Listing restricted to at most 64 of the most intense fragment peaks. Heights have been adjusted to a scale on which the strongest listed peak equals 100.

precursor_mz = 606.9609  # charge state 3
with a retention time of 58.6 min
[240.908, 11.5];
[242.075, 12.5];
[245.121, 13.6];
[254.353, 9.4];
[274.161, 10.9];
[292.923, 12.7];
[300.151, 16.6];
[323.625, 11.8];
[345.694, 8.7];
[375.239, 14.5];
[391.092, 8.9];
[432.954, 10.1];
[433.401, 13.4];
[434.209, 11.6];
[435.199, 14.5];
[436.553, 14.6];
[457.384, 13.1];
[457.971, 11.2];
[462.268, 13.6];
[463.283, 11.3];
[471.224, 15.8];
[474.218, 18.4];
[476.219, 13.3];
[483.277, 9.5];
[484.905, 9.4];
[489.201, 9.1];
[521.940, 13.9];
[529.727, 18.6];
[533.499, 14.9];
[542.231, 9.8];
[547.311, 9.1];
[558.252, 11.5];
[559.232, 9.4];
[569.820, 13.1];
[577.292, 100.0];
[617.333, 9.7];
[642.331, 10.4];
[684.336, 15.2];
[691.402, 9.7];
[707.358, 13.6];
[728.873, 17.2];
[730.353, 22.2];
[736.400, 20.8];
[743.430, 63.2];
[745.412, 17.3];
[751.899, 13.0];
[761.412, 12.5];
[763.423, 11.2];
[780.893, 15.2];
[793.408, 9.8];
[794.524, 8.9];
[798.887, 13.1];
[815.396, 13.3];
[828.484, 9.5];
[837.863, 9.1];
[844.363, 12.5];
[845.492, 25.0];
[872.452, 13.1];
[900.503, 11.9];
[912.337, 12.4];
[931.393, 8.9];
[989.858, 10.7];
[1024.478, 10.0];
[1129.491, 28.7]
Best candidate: DGSGTDHFIQALDSLSR
Assignment confidence: strong, 90%
Elemental formula: C76H119N23O29
Mass error: +3.6 ppm
Protein match: Cell division control protein 45 homolog (CDC45, O75419)
Stretches of unproven order: D1-Q10, L15-R17
Assignments:
242.075	b3-18
245.121	y2-17
345.694	y6^2
375.239	y3
462.268	y4
529.727	b10^2
577.292	y5
761.412	y7
815.396	y15-17^2
872.452	y8-17
1129.491	b11

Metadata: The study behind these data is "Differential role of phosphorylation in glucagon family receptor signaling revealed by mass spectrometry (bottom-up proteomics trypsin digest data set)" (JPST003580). Species: Homo sapiens. Sample conditions: strain: FreeStyle 293-F; material: cells; treatment: vehicle (DMSO); time: 10 min. Digestion: trypsin.